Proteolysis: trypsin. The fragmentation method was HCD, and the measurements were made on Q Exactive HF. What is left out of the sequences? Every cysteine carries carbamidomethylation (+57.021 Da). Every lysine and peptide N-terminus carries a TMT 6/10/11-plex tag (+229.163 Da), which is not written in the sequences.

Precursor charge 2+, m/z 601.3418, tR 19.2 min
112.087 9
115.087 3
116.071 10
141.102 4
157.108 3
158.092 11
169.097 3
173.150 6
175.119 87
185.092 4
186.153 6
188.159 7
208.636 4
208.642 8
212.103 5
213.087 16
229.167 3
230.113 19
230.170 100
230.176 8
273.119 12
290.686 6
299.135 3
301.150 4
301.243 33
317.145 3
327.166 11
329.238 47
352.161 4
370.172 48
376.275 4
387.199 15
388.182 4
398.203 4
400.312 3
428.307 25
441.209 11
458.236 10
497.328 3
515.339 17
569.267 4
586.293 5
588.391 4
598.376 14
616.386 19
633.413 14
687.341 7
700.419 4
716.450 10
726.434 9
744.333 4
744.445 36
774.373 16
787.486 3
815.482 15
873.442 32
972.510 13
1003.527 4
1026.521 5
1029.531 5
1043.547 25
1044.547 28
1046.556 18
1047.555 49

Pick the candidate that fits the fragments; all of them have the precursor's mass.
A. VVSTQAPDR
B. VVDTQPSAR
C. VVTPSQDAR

Answer: A

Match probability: 99%
Assigned peaks: immonium R-NH3 (112.087) | internal-AP-CO (141.102) | y1-H2O (157.108) | y1-NH3 (158.092) | internal-AP (169.097) | y1 (175.119) | internal-PD-CO (185.092) | internal-TQ-H2O (212.103) | internal-PD (213.087) | internal-TQ (230.113) | intact tag (230.170) | y2-NH3 (273.119) | internal-STQ-H2O (299.135) | internal-TQA (301.150) | a1 (301.243) | internal-STQ (317.145) | b1 (329.238) | y3-NH3 (370.172) | y3 (387.199) | internal-STQA (388.182) | internal-TQAP (398.203) | a2 (400.312) | b2 (428.307) | y4-NH3 (441.209) | y4 (458.236) | b3-H2O (497.328) | b3 (515.339) | y5-NH3 (569.267) | y5 (586.293) | a4 (588.391) | b4-H2O (598.376) | b4 (616.386) | y6 (687.341) | a5 (716.450) | b5-H2O (726.434) | b5 (744.445) | y7 (774.373) | a6 (787.486) | b6 (815.482) | y8 (873.442)